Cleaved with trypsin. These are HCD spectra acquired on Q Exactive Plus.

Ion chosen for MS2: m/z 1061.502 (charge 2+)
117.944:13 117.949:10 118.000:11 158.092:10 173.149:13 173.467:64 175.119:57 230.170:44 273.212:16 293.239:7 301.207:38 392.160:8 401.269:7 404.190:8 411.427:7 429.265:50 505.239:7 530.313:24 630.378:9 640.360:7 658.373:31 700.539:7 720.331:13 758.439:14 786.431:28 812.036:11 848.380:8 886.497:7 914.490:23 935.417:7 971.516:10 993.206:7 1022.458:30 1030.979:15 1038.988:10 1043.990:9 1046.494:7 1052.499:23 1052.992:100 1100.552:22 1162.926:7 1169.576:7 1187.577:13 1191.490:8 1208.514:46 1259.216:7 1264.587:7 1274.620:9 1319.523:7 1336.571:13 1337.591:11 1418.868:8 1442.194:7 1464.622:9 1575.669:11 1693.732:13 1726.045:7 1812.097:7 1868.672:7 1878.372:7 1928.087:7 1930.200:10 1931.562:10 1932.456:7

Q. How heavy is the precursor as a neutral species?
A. Subtract 1.00728 from the m/z and multiply the result by 2: 2120.989 Da.

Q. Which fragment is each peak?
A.
mz,ion
158.092,y1-17
175.119,y1
230.170,cleaved tag
273.212,a1
301.207,b1
401.269,a2
404.190,y3
429.265,b2
505.239,y4
530.313,b3
630.378,a4
640.360,b4-18
658.373,b4
720.331,y6
758.439,a5
786.431,b5
848.380,y7
886.497,a6
914.490,b6
935.417,y8
971.516,b7
1022.458,y9
1052.499,p-18^2
1052.992,p-17^2
1100.552,b8
1169.576,b9-18
1187.577,b9
1191.490,y11-17
1208.514,y11
1274.620,b10
1336.571,y12
1464.622,y13
1575.669,y14-17
1693.732,y15

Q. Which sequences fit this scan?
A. {"[+229.1629]-AQTQQQGESSQSQTNDR": "99%"}

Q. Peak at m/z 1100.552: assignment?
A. For m/z 1100.552, the assignment is b8: the first 8 residues (AQTQQQGE), charge 1+.

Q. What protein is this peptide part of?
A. P-type Na(+) transporter (CTHT_0030720, G0S451, Chaetomium thermophilum), residues 1137 to 1153.

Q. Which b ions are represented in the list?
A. b1, b2, b3, b4, b5, b6, b7, b8, b9 and b10.

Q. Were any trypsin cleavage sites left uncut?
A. Missed sites: 0.